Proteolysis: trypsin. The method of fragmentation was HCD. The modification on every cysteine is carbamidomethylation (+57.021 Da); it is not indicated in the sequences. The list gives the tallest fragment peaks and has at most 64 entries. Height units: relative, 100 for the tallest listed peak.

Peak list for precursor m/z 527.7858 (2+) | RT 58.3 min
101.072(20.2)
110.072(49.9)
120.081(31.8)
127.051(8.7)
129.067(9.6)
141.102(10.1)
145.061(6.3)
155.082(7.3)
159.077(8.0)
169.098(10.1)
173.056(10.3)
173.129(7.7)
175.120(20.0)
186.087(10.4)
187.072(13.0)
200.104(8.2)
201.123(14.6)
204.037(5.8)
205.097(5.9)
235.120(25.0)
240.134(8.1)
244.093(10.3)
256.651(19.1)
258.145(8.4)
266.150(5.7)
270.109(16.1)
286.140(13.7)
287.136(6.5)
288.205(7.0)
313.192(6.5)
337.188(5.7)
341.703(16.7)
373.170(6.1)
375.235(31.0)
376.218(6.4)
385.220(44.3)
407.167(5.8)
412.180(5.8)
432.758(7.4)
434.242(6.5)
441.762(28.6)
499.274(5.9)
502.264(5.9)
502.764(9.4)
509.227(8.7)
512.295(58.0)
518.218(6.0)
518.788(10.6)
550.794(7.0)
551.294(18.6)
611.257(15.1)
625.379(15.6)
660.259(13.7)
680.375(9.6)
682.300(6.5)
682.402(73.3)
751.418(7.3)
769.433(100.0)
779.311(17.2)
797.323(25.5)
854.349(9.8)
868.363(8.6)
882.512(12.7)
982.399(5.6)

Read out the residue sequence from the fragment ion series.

For precursor m/z 527.7858 and charge 2+: neutral mass 1053.557 Da.

Beginning at water plus a proton (19.018), read the y ions from the C-terminus:
y1 175.120: +156.102 = R
y2 288.205: +113.085 = L/I
y3 375.235: +87.030 = S
y4 512.295: +137.060 = H
y5 625.379: +113.084 = L/I
y6 682.402: +57.023 = G
y7 769.433: +87.031 = S
y8 882.512: +113.079 = L/I
Step from the final y ion to the whole peptide (MH+): 172.05 = a gap that may be D + G (this step gives no order)

b ladder from the N-terminus, baseline proton = 1.007:
b2 173.056: +172.049 = a gap that may be D + G (this step gives no order)
b3 286.140: +113.084 = L/I
b4 373.170: +87.030 = S

These steps get as far as {172.049}LSGLHSLR, leaving the gaps open. Leu and Ile weigh the same, so both are written L.

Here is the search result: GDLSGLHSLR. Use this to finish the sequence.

GD accounts for the 172.049 gap (calc. 172.048).
Peptide mass: 1053.557 Da (calculated).

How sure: 0.99
Assignments:
  175.120 y1
  288.205 y2
  375.235 y3
  512.295 y4
  625.379 y5
  313.192 y5 2+
  682.402 y6
  341.703 y6 2+
  769.433 y7
  385.220 y7 2+
  882.512 y8
  441.762 y8 2+
  499.274 y9 2+
  173.056 b2
  286.140 b3
  373.170 b4
  751.418 y7-H2O
  376.218 y7-H2O 2+
  432.758 y8-H2O 2+
  412.180 b5-H2O
  145.061 a2
  258.145 a3
  173.129 int LS-CO
  201.123 int LS
  110.072 H immonium